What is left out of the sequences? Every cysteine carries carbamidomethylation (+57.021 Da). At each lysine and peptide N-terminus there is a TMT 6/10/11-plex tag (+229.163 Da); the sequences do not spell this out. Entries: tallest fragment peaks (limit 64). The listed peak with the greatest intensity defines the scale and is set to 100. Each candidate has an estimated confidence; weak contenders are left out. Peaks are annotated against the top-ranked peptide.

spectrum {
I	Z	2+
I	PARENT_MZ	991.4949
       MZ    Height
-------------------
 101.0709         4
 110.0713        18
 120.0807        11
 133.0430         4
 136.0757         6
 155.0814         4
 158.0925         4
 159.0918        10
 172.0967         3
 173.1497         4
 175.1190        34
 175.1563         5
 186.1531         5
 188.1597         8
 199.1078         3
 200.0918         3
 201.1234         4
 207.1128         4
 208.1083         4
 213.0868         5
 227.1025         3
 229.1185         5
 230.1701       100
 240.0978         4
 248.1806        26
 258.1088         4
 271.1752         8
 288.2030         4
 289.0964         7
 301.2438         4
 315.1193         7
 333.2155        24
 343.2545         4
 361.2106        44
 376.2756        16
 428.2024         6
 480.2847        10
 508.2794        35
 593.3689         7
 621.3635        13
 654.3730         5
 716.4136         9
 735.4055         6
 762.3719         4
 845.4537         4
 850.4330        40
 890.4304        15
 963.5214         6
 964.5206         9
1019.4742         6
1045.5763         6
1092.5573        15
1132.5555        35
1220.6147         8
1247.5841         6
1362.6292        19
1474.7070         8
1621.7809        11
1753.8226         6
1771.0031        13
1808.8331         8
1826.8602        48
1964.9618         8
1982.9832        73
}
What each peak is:
imm. Q	101.0709
imm. F	120.0807
imm. C(cam)	133.0430
y1-NH3	158.0925
imm. W	159.0918
y1	175.1190
internal DL-CO	201.1234
internal DL	229.1185
tag ion	230.1701
internal EQ-H2O	240.0978
internal EQ	258.1088
y2-NH3	271.1752
y2	288.2030
internal QC	289.0964
a1	333.2155
b1	361.2106
a2	480.2847
b2	508.2794
a3	593.3689
b3	621.3635
b4	735.4055
y5	762.3719
b5	850.4330
y6	890.4304
b6	963.5214
y7	1019.4742
b7	1092.5573
y8	1132.5555
b8	1220.6147
y9	1247.5841
b9-H2O	1362.6292
y11	1474.7070
y12	1621.7809
Putative IDs:
#1 MFINDLEQCQWIR [99%]
Mods: only the fixed ones
Elemental formula: C85[13C]4H137N22[15N]O24S2
Theoretical neutral mass: 1980.9753 Da
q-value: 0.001
Protein's organism: Homo sapiens
Precursor neutral mass: 1980.975 Da

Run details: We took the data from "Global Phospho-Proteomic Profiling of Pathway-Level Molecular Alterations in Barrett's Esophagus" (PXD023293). Sample: Homo sapiens. The sample: material: esophageal biopsy; multiplexed: Barrett's esophagus, paired adjacent normal and non-Barrett's control biopsies. Digestion enzyme: trypsin. The measurements were made on Q Exactive HF-X. Multiply charged fragments may be listed at their singly charged m/z, since the data were charge-deconvoluted.